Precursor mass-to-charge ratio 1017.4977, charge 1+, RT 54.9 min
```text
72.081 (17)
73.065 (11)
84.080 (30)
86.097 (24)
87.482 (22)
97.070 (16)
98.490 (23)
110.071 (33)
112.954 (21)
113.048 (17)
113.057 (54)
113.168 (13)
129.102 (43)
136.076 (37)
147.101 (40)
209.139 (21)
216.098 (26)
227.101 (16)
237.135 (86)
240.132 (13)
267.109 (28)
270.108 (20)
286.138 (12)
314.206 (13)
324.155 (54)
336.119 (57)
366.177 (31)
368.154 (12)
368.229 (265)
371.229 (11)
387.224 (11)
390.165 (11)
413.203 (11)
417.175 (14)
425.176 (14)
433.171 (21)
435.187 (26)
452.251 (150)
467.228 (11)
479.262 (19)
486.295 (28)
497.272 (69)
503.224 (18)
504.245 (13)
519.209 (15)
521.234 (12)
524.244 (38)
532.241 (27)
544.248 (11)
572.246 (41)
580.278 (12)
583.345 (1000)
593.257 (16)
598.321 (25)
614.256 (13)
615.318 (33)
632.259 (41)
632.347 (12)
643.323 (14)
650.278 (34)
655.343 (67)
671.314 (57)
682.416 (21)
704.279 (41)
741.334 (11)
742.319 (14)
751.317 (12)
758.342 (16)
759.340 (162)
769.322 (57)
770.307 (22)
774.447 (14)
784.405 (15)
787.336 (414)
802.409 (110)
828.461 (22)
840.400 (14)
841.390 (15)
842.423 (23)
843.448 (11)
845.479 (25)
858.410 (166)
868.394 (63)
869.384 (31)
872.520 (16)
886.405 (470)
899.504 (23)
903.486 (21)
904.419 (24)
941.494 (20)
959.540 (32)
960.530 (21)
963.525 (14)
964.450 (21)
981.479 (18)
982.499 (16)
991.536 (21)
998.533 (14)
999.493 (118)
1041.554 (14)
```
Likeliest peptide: SQFGTEHVL
Assignment confidence: confident, 99%
Mods: none
Theoretical neutral mass: 1016.4927 Da
Mass error: -2.2 ppm
Bond coverage: 7 of 8
From protein: Extended synaptotagmin-1 (ESYT1, Q9BSJ8)
Protein positions: 641-649
Precursor neutral mass: 1016.490 Da
Residues whose order the peaks leave open: S1-Q2
Marked peaks:
368.229: y3
497.272: y4
598.321: y5
655.343: y6
802.409: y7
216.098: b2
521.234: b5
650.278: b6
787.336: b7
886.405: b8
479.262: y4-H2O
784.405: y7-H2O
503.224: b5-H2O
769.322: b7-H2O
770.307: b7-NH3
868.394: b8-H2O
869.384: b8-NH3
759.340: a7
858.410: a8
999.493: p-H2O
366.177: internal-EHV
368.154: internal-TEH
425.176: internal-GTEH
467.228: internal-TEHV
72.081: imm(V)
86.097: imm(L/I)
110.071: imm(H)
Probably co-isolated: GDYVPPEKL [z=1] - b3 336.119, b4 435.187, y4 486.295, b5 532.241, y5 583.345, y6 682.416, y7 845.479

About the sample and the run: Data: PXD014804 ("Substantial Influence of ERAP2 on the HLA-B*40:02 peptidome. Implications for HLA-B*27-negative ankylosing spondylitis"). The sample under study is from Homo sapiens. The peptides went into the measurement without being digested by a protease. Which instrument and fragmentation? Q Exactive and HCD.